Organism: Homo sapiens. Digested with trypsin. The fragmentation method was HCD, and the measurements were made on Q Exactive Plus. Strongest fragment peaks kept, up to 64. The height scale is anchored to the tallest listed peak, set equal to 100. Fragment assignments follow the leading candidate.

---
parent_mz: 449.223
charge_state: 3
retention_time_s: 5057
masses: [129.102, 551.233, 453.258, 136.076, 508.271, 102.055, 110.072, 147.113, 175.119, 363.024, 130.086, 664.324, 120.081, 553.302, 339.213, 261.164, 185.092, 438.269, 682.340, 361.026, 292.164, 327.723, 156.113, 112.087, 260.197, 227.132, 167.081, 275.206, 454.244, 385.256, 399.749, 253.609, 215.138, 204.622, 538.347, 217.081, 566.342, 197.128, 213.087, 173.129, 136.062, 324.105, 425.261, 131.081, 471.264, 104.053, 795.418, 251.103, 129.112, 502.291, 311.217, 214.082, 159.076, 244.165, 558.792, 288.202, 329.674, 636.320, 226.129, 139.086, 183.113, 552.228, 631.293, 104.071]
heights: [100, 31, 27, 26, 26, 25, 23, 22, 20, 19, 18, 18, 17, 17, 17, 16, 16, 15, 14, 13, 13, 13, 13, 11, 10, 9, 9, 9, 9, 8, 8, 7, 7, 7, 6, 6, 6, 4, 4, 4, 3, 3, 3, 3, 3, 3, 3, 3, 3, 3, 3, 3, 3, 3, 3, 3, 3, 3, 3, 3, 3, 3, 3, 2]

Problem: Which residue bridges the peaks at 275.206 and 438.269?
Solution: A difference of 163.063 is observed; it matches tyrosine (Y), residue mass 163.063.

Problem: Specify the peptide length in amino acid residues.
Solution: Residues: 10.

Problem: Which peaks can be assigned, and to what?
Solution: y(1) +K (147.113) | y(2) +K (275.206) | y(3) +Y (438.269) | y(4) +D (553.302) | y(5) +E (682.340) | y(6) +L (795.418) | b(2) +RS[Phospho] (324.105) | b(4) +LN (551.233) | b(5) +L (664.324) | y(1)-H2O (129.102) | y(1)-NH3 (130.086) | b(2)-H3PO4 (226.129) | b(3)-H3PO4 (339.213) | b(4)-H3PO4 (453.258) | b(4)-H3PO4++ (227.132) | b(5)-H3PO4 (566.342) | a(1) (129.112) | a(5) (636.320) | imm(E) (102.055) | imm(R-NH3) (112.087) | imm(Y) (136.076)

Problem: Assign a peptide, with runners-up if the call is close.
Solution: RS[Phospho]LNLEDYKK [confident]

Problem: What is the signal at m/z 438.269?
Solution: The ion observed at m/z 438.269 is y(3). It represents the last 3 residues (YKK), charge 1+.

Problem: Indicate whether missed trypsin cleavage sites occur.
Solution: Yes, 2: after R1 and K9.

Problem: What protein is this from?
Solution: RNA polymerase-associated protein RTF1 homolog (RTF1, Q92541), residues 696 to 705.